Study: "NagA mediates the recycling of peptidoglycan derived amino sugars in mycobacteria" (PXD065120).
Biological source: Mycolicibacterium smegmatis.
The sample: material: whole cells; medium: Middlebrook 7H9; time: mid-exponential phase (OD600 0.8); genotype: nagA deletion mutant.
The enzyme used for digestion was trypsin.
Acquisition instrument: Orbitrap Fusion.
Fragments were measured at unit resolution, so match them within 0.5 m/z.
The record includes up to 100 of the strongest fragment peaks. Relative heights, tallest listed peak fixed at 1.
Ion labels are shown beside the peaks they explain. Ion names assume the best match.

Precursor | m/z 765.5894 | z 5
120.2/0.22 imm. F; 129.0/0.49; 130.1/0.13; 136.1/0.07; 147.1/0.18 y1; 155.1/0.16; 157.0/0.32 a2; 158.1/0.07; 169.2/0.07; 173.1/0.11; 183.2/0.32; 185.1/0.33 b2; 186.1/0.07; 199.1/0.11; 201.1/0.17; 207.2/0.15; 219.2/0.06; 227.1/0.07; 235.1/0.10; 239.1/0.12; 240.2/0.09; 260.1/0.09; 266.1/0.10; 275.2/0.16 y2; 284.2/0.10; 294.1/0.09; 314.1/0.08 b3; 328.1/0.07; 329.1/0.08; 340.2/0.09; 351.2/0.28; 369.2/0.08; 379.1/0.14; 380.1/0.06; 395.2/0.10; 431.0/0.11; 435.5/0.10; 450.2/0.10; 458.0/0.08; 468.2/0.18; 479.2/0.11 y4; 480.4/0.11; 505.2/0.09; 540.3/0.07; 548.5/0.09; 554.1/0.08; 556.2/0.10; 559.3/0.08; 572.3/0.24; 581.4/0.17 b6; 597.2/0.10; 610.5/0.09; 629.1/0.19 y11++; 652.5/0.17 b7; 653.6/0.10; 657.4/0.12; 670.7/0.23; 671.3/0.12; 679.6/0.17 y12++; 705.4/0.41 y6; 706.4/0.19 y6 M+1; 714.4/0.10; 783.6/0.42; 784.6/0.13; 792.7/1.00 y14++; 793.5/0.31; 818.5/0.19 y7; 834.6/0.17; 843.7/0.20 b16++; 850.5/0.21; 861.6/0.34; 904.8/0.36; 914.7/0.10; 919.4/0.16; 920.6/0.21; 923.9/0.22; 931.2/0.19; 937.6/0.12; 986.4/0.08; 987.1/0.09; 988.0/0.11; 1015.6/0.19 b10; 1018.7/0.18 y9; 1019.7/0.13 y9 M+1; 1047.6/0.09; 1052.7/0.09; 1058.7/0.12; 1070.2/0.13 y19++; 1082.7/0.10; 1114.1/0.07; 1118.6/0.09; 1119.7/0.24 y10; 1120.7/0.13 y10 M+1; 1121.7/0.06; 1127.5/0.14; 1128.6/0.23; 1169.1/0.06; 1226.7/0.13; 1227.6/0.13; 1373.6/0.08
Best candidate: LAEGPIAESFVEGDRNPPVFDPETHTVTLPEGFKK (confidence 99%)
Formula: C173H263N43O55
Cleavages seen: 16 of 34
Organism: Mycolicibacterium smegmatis